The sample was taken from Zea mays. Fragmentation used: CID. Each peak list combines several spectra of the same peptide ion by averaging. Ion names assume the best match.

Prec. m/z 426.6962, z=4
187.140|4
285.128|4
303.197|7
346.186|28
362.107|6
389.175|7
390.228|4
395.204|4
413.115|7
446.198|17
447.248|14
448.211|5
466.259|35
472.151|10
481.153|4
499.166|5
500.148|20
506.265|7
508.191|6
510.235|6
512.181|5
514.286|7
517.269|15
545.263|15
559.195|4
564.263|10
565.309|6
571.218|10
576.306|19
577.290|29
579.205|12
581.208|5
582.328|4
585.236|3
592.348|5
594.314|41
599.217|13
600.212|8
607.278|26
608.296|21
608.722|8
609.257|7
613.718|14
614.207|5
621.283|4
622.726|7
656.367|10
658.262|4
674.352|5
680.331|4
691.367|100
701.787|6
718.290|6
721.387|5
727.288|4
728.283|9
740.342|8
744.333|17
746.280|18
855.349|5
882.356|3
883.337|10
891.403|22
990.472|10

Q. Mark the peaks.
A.
y4+ 390.228
y5+ 447.248
y6+ 607.278
y7+ 744.333
y8+ 891.403
y8++ 446.198
y9+ 990.472
y10++ 564.263
y12++ 701.787
a2+ 187.140

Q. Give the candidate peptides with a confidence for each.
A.
#1 TLSC[Carbamidomethyl]DHVFHC[Carbamidomethyl]GGSVK - confident